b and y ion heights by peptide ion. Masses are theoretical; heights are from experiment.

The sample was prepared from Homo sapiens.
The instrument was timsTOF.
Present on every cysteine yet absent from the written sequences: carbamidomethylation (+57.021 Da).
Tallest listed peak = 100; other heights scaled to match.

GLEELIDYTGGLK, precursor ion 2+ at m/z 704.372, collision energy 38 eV
260.197 | 24 [y2]
300.155 | 20 [b3]
317.218 | 35 [y3]
374.240 | 32 [y4]
429.198 | 28 [b4]
475.287 | 100 [y5]
542.282 | 44 [b5]
638.351 | 64 [y6]
655.366 | 26 [b6]
753.378 | 55 [y7]
866.462 | 98 [y8]
979.546 | 28 [y9]
1108.589 | 20 [y10]
1237.631 | 5 [y11]

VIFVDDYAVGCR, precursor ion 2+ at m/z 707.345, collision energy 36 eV
213.160 | 87 [b2]
360.228 | 47 [b3]
392.171 | 73 [y3]
459.297 | 61 [b4]
491.239 | 49 [y4]
562.277 | 83 [y5]
725.340 | 100 [y6]
840.367 | 59 [y7]
955.394 | 93 [y8]
1022.519 | 68 [b9]
1054.462 | 73 [y9]
1201.531 | 42 [y10]

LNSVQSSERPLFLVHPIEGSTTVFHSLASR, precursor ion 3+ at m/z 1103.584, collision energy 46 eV
333.188 | 10 [y3]
542.293 | 74 [b5]
670.363 | 58 [y6]
736.399 | 90 [b13++]
801.418 | 69 [y15++]
817.432 | 55 [y7]
869.947 | 100 [y16++]
959.531 | 92 [b17++]
1017.548 | 59 [y9]
1205.627 | 13 [y11]
1391.691 | 35 [y13]

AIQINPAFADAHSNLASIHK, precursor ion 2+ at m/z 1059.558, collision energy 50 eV
284.172 | 59 [y2]
313.187 | 47 [b3]
426.271 | 29 [b4]
484.288 | 97 [y4]
555.325 | 41 [y5]
708.404 | 100 [b7]
782.452 | 42 [y7]
1006.543 | 51 [y9]
1112.573 | 20 [b11]
1578.802 | 20 [y15]

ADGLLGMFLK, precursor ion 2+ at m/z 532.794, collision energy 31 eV
244.093 | 100 [b3]
357.177 | 61 [b4]
407.265 | 46 [y3]
470.261 | 59 [b5]
527.282 | 48 [b6]
538.306 | 68 [y4]
595.327 | 68 [y5]
708.411 | 33 [y6]
805.391 | 42 [b8]
821.495 | 45 [y7]
878.517 | 82 [y8]

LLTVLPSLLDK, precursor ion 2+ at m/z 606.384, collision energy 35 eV
262.140 | 6 [y2]
575.340 | 26 [y5]
672.393 | 100 [y6]
724.460 | 36 [b7]
785.477 | 38 [y7]
884.545 | 28 [y8]
985.593 | 26 [y9]

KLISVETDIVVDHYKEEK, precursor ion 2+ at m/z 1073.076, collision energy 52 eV
355.270 | 99 [b3]
405.198 | 100 [y3]
533.293 | 89 [y4]
541.371 | 87 [b5]
670.413 | 79 [b6]
696.356 | 27 [y5]
771.461 | 35 [b7]
833.415 | 54 [y6]
886.488 | 70 [b8]
948.442 | 35 [y7]
1047.510 | 13 [y8]
1146.579 | 27 [y9]
1604.780 | 89 [y13]

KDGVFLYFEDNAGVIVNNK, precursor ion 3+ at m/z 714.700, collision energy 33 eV
375.199 | 43 [y3]
400.219 | 36 [b4]
474.267 | 73 [y4]
547.287 | 61 [b5]
587.351 | 84 [y5]
607.790 | 48 [b10++]
660.372 | 34 [b6]
664.812 | 15 [b11++]
686.420 | 30 [y6]
700.330 | 48 [b12++]
728.841 | 39 [b13++]
741.865 | 37 [y13++]
743.441 | 100 [y7]
814.478 | 64 [y8]
823.435 | 78 [b7]
928.521 | 18 [y9]
941.473 | 26 [b17++]
970.503 | 9 [b8]
1043.548 | 21 [y10]
1099.546 | 18 [b9]
1172.591 | 24 [y11]
1214.573 | 29 [b10]
1328.616 | 14 [b11]
1456.674 | 38 [b13]

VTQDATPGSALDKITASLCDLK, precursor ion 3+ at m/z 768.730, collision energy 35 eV
444.209 | 22 [b4]
454.231 | 21 [y8++]
515.246 | 10 [b5]
535.254 | 28 [y4]
616.294 | 10 [b6]
735.371 | 17 [y6]
767.911 | 49 [y14++]
770.368 | 57 [b8]
806.408 | 24 [y7]
844.948 | 56 [y16++]
885.468 | 27 [b18++]
895.472 | 31 [y17++]
907.455 | 10 [y8]
930.990 | 100 [y18++]
988.504 | 48 [y19++]
1052.533 | 31 [y20++]
1103.057 | 23 [y21++]
1148.634 | 23 [y10]

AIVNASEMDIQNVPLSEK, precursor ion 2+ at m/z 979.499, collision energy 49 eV
363.187 | 69 [y3]
398.240 | 36 [b4]
469.277 | 54 [b5]
556.309 | 88 [b6]
573.324 | 100 [y5]
672.393 | 37 [y6]
685.352 | 52 [b7]
786.436 | 42 [y7]
914.494 | 42 [y8]
931.419 | 59 [b9]
1674.800 | 18 [y15]

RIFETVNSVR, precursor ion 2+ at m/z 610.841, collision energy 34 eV
361.219 | 63 [y3]
546.303 | 59 [b4]
574.331 | 100 [y5]
675.378 | 76 [y6]
746.420 | 53 [b6]
804.421 | 12 [y7]
860.462 | 55 [b7]
951.489 | 99 [y8]
1064.573 | 53 [y9]